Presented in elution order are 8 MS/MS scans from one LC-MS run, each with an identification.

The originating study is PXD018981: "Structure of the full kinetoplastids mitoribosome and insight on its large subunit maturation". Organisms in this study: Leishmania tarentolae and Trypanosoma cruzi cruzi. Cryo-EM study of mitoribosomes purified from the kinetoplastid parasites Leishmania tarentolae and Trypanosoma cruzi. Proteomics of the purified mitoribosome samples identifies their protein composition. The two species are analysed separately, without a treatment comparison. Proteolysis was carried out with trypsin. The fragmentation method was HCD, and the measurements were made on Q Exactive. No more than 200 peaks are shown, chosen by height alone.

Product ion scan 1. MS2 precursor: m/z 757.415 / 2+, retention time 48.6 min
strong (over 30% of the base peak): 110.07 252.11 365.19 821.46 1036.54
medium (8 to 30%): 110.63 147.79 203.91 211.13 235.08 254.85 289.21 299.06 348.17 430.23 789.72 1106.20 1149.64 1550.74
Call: NHLLTNPHNNIVK, fairly high, 90%
Modifications: none
Monoisotopic mass: 1512.8161 Da
Fragment matches:
- 821.46: y(7)
- 1036.54: y(9)
- 1149.64: y(10)
- 252.11: b(2)
- 365.19: b(3)
- 235.08: b(2)-NH3
- 348.17: b(3)-NH3
- 110.07: Imm-H

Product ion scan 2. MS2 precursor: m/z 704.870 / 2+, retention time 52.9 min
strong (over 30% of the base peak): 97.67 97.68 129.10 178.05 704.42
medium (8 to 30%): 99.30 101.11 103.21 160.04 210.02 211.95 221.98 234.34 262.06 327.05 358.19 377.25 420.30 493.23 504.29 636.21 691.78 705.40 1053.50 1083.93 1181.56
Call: KVQDTFWSNRK, fairly high, 90%
Modifications: none
Monoisotopic mass: 1407.7259 Da
Fragment matches:
- 504.29: y(4)
- 1053.50: y(8)
- 1181.56: y(9)
- 129.10: y(1)-H2O
- 101.11: a(1)

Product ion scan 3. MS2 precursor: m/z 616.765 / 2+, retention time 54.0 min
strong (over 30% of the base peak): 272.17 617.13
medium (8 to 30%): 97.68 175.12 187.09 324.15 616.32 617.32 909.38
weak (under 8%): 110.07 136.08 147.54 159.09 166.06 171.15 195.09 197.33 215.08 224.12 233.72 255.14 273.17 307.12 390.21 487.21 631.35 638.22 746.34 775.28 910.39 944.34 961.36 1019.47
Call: WHYC(cam)AQDPR, high, 99%
Modifications: carbamidomethylation on C4
Monoisotopic mass: 1231.5193 Da
Fragment matches:
- 175.12: y(1)
- 272.17: y(2)
- 909.38: y(7)
- 324.15: b(2)
- 487.21: b(3)
- 961.36: b(7)
- 255.14: y(2)-NH3
- 944.34: b(7)-NH3
- 110.07: Imm-H
- 136.08: Imm-Y
- 159.09: Imm-W
- 273.17: y(2) isotope
- 910.39: y(7) isotope

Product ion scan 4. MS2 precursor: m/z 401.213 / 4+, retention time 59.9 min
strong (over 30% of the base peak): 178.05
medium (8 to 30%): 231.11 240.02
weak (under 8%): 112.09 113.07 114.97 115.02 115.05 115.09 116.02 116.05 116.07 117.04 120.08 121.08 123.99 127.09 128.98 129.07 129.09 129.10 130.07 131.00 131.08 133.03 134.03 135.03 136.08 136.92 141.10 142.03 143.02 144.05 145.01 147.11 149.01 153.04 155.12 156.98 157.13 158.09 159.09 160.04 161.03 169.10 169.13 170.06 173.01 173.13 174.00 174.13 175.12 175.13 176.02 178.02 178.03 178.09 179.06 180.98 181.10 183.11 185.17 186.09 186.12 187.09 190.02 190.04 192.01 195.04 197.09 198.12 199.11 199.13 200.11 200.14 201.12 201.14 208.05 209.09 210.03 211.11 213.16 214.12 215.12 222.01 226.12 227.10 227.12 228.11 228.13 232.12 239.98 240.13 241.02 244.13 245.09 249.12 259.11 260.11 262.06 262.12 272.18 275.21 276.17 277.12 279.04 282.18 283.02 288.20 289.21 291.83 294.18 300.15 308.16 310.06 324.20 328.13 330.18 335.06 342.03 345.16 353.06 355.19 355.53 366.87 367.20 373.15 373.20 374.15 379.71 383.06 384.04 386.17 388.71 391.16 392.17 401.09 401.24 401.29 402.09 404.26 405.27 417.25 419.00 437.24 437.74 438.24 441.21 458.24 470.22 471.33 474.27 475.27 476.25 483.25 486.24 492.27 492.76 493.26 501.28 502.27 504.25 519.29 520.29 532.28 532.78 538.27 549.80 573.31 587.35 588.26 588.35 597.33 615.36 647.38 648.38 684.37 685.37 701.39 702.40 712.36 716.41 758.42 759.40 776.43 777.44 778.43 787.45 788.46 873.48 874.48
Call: EFNLPQPEKDKTR, high, 99%
Modifications: none
Monoisotopic mass: 1600.8209 Da
Fragment matches:
- 175.12: y(1)
- 276.17: y(2)
- 404.26: y(3)
- 519.29: y(4)
- 647.38: y(5)
- 324.20: y(5)(2+)
- 776.43: y(6)
- 388.71: y(6)(2+)
- 873.48: y(7)
- 437.24: y(7)(2+)
- 291.83: y(7)(3+)
- 549.80: y(9)(2+)
- 366.87: y(9)(3+)
- 277.12: b(2)
- 391.16: b(3)
- 504.25: b(4)
- 158.09: y(1)-NH3
- 501.28: y(4)-H2O
- 759.40: y(6)-NH3
- 379.71: y(6)-H2O(2+)
- 492.27: y(8)-H2O(2+)
- 492.76: y(8)-NH3(2+)
- 597.33: y(10)-H2O(2+)
- 259.11: b(2)-H2O
- 373.15: b(3)-H2O
- 486.24: b(4)-H2O
- 249.12: a(2)
- 476.25: a(4)
- 112.09: Imm-R-NH3
- 120.08: Imm-F
- 121.08: Imm-F isotope
- 260.11: b(2)-H2O isotope
- 367.20: y(9)(3+) isotope
- 374.15: b(3)-H2O isotope
- 392.17: b(3) isotope
- 405.27: y(3) isotope
- 437.74: y(7)(2+) isotope
- 438.24: y(7)(2+) 2nd isotope
- 493.26: y(8)-NH3(2+) isotope
- 520.29: y(4) isotope
- 648.38: y(5) isotope
- 777.44: y(6) isotope
- 874.48: y(7) isotope

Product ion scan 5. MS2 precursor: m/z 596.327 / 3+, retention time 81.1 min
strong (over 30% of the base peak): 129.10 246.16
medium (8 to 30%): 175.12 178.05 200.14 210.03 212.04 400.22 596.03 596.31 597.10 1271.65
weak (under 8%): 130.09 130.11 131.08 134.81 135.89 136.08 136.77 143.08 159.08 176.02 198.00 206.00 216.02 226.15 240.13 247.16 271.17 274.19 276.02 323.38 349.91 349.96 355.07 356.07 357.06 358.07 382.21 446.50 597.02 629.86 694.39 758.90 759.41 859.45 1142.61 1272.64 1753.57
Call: AAKEETLTLAELRDAR, fairly high, 90%
Modifications: none
Monoisotopic mass: 1785.9585 Da
Fragment matches:
- 175.12: y(1)
- 246.16: y(2)
- 759.41: y(6)
- 629.86: y(11)(2+)
- 694.39: y(12)(2+)
- 758.90: y(13)(2+)
- 143.08: b(2)
- 271.17: b(3)
- 400.22: b(4)
- 382.21: b(4)-H2O
- 247.16: y(2) isotope

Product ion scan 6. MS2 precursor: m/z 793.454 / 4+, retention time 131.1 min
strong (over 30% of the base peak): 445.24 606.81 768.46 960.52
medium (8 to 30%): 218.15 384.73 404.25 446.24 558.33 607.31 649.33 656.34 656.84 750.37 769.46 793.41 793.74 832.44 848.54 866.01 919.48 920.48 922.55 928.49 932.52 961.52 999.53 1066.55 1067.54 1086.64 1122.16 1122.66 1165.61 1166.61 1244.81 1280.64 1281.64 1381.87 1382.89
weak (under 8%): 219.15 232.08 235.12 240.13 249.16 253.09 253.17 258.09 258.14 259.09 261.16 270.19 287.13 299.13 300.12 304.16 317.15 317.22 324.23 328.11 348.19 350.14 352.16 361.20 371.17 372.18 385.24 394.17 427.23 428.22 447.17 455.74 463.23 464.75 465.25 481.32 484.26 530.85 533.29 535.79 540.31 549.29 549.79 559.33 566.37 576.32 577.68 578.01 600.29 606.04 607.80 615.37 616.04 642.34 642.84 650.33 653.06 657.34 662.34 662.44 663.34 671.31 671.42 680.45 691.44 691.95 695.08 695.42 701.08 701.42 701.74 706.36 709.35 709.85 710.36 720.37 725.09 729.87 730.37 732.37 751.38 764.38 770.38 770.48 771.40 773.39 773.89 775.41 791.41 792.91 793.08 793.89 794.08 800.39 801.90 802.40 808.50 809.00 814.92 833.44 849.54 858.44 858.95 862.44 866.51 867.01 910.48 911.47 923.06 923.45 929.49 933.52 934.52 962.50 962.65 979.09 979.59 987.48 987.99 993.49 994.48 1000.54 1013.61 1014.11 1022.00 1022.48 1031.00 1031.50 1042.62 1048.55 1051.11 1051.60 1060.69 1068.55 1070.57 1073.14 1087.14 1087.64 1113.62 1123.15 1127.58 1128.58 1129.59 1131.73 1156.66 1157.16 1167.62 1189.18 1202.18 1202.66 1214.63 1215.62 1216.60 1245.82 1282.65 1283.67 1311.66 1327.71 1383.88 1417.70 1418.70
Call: LRPLLSPAIVALHPHDILSGAAC(cam)PILPSNK, high, 99%
Modifications: carbamidomethylation on C23
Monoisotopic mass: 3169.7798 Da
Fragment matches:
- 261.16: y(2)
- 348.19: y(3)
- 445.24: y(4)
- 558.33: y(5)
- 768.46: y(7)
- 384.73: y(7)(2+)
- 928.49: y(8)
- 464.75: y(8)(2+)
- 999.53: y(9)
- 1070.57: y(10)
- 535.79: y(10)(2+)
- 1127.58: y(11)
- 1214.63: y(12)
- 1327.71: y(13)
- 270.19: b(2)
- 680.45: b(6)
- 848.54: b(8)
- 481.32: b(9)(2+)
- 1060.69: b(10)
- 530.85: b(10)(2+)
- 1131.73: b(11)
- 566.37: b(11)(2+)
- 1244.81: b(12)
- 1381.87: b(13)
- 691.44: b(13)(2+)
- 808.50: b(15)(2+)
- 866.01: b(16)(2+)
- 577.68: b(16)(3+)
- 922.55: b(17)(2+)
- 615.37: b(17)(3+)
- 979.09: b(18)(2+)
- 653.06: b(18)(3+)
- 1051.11: b(20)(2+)
- 701.08: b(20)(3+)
- 1086.64: b(21)(2+)
- 1122.16: b(22)(2+)
- 1202.18: b(23)(2+)
- 427.23: y(4)-H2O
- 428.22: y(4)-NH3
- 540.31: y(5)-H2O
- 910.48: y(8)-H2O
- 911.47: y(8)-NH3
- 455.74: y(8)-H2O(2+)
- 253.17: b(2)-NH3
- 662.44: b(6)-H2O
- 1013.61: b(19)-H2O(2+)
- 232.08: AC(cam) internal
- 235.12: HP internal
- 240.13: LSG-H2O internal
- 253.09: HD internal
- 258.09: C(cam)P internal
- 258.14: LSG internal
- 287.13: SGAA internal
- 299.13: PSN internal
- 324.23: PLL internal
- 350.14: PHD internal
- 371.17: C(cam)PI internal
- 372.18: HPH internal
- 463.23: PHDI internal
- 484.26: C(cam)PIL internal
- 576.32: PHDIL internal
- 385.24: y(7)(2+) isotope
- 446.24: y(4) isotope
- 465.25: y(8)(2+) isotope
- 559.33: y(5) isotope
- 578.01: b(16)(3+) isotope
- 691.95: b(13)(2+) isotope
- 701.42: b(20)(3+) isotope
- 769.46: y(7) isotope
- 809.00: b(15)(2+) isotope
- 849.54: b(8) isotope
- 866.51: b(16)(2+) isotope
- 867.01: b(16)(2+) 2nd isotope
- 929.49: y(8) isotope
- 979.59: b(18)(2+) isotope
- 1000.54: y(9) isotope
- 1014.11: b(19)-H2O(2+) isotope
- 1087.14: b(21)(2+) isotope
- 1087.64: b(21)(2+) 2nd isotope
- 1122.66: b(22)(2+) isotope
- 1123.15: b(22)(2+) 2nd isotope
- 1128.58: y(11) isotope
- 1129.59: y(11) 2nd isotope
- 1245.82: b(12) isotope
- 1382.89: b(13) isotope
- 1383.88: b(13) 2nd isotope
Another precursor seems to contribute: RLYSETPLHDVFSGLEESVAK (3+), giving y(2) 218.15, y(3) 317.22, y(4) 404.25, y(5) 533.29, b(5) 649.33, y(6) 662.34, y(8) 832.44, y(9) 919.48, b(8) 960.52, y(10) 1066.55, y(11) 1165.61, y(12) 1280.64, y(13) 1417.70

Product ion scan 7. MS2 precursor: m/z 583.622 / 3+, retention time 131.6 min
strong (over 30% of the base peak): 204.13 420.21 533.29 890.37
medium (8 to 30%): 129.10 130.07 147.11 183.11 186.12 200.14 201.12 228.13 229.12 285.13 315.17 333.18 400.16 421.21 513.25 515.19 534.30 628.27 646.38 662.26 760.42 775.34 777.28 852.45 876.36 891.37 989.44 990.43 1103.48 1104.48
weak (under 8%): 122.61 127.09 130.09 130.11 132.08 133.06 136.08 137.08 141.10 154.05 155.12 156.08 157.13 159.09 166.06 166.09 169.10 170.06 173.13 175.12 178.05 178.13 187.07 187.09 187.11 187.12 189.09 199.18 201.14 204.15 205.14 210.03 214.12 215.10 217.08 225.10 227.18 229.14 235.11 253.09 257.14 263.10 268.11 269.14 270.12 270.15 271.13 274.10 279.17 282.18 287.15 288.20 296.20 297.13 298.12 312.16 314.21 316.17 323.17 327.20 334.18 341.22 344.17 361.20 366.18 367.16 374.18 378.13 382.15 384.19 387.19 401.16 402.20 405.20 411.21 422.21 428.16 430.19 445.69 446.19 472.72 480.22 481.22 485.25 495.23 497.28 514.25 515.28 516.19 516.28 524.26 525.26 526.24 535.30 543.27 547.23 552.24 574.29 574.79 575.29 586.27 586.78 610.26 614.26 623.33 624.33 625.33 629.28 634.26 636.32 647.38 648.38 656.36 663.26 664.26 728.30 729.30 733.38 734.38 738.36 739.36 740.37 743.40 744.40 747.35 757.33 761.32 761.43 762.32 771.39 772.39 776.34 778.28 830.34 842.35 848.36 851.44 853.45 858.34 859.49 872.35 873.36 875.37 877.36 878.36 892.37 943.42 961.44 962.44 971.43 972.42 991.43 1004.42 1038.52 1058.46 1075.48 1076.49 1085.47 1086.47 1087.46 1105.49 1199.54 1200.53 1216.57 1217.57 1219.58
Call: LDFHDFDVNIISEGK, high, 99%
Modifications: none
Monoisotopic mass: 1747.8417 Da
Fragment matches:
- 147.11: y(1)
- 204.13: y(2)
- 333.18: y(3)
- 420.21: y(4)
- 533.29: y(5)
- 646.38: y(6)
- 760.42: y(7)
- 859.49: y(8)
- 229.12: b(2)
- 513.25: b(4)
- 628.27: b(5)
- 775.34: b(6)
- 890.37: b(7)
- 445.69: b(7)(2+)
- 989.44: b(8)
- 495.23: b(8)(2+)
- 1103.48: b(9)
- 552.24: b(9)(2+)
- 1216.57: b(10)
- 129.10: y(1)-H2O
- 130.09: y(1)-NH3
- 186.12: y(2)-H2O
- 187.11: y(2)-NH3
- 315.17: y(3)-H2O
- 402.20: y(4)-H2O
- 515.28: y(5)-H2O
- 1219.58: y(11)-NH3
- 610.26: b(5)-H2O
- 757.33: b(6)-H2O
- 872.35: b(7)-H2O
- 971.43: b(8)-H2O
- 1085.47: b(9)-H2O
- 1199.54: b(10)-NH3
- 201.12: a(2)
- 485.25: a(4)
- 747.35: a(6)
- 961.44: a(8)
- 187.07: EG internal
- 189.09: SE-CO internal
- 199.18: II-CO internal
- 200.14: NI-CO internal
- 214.12: VN internal
- 215.10: DV internal
- 217.08: SE internal
- 225.10: HD-CO internal
- 227.18: II internal
- 228.13: NI internal
- 235.11: DF-CO internal
- 253.09: HD internal
- 257.14: FH-CO internal
- 263.10: DF internal
- 274.10: SEG internal
- 285.13: FH internal
- 296.20: IIS-H2O internal
- 314.21: IIS internal
- 327.20: VNI internal
- 341.22: NII internal
- 378.13: DFD internal
- 387.19: ISEG internal
- 400.16: DFH internal
- 515.19: DFHD internal
- 547.23: FHDF internal
- 130.11: y(1)-H2O isotope
- 201.14: NI-CO internal isotope
- 205.14: y(2) isotope
- 229.14: NI internal isotope
- 316.17: y(3)-H2O isotope
- 334.18: y(3) isotope
- 401.16: DFH internal isotope
- 421.21: y(4) isotope
- 422.21: y(4) 2nd isotope
- 446.19: b(7)(2+) isotope
- 514.25: b(4) isotope
- 516.19: DFHD internal isotope
- 516.28: y(5)-H2O isotope
- 534.30: y(5) isotope
- 535.30: y(5) 2nd isotope
- 629.28: b(5) isotope
- 647.38: y(6) isotope
- 648.38: y(6) 2nd isotope
- 776.34: b(6) isotope
- 873.36: b(7)-H2O isotope
- 891.37: b(7) isotope
- 892.37: b(7) 2nd isotope
- 990.43: b(8) isotope
- 991.43: b(8) 2nd isotope
- 1104.48: b(9) isotope
- 1105.49: b(9) 2nd isotope
- 1200.53: b(10)-NH3 isotope
- 1217.57: b(10) isotope

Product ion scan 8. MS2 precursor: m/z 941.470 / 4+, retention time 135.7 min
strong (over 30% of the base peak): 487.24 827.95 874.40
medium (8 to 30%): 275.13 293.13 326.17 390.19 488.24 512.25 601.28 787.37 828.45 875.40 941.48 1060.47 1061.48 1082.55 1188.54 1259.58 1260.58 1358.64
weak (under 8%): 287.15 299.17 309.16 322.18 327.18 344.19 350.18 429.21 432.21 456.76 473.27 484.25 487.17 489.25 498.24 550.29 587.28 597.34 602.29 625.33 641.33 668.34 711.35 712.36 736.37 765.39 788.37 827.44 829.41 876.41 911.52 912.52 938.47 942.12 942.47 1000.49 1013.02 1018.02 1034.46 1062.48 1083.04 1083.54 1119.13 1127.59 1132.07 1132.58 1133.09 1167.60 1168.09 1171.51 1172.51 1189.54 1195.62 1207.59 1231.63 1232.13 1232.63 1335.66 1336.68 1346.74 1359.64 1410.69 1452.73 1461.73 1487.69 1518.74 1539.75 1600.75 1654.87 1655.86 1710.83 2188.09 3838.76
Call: QIPVEWLSATADHKPVSTMALEVAQWSWNPPHH, fairly high, 90%
Modifications: none
Monoisotopic mass: 3761.8413 Da
Fragment matches:
- 293.13: y(2)
- 390.19: y(3)
- 487.24: y(4)
- 601.28: y(5)
- 787.37: y(6)
- 874.40: y(7)
- 1060.47: y(8)
- 1188.54: y(9)
- 1259.58: y(10)
- 1358.64: y(11)
- 1487.69: y(12)
- 275.13: y(2)-H2O
- 1171.51: y(9)-NH3
- 322.18: b(3)-NH3
- 550.29: b(5)-NH3
- 736.37: b(6)-NH3
- 299.17: VAQ internal
- 309.16: NPP internal
- 326.17: PVE internal
- 429.21: EWL internal
- 512.25: PVEW internal
- 625.33: PVEWL internal
- 712.36: PVEWLS internal
- 327.18: PVE internal isotope
- 488.24: y(4) isotope
- 489.25: y(4) 2nd isotope
- 602.29: y(5) isotope
- 788.37: y(6) isotope
- 875.40: y(7) isotope
- 1061.48: y(8) isotope
- 1062.48: y(8) 2nd isotope
- 1172.51: y(9)-NH3 isotope
- 1189.54: y(9) isotope
- 1260.58: y(10) isotope
- 1359.64: y(11) isotope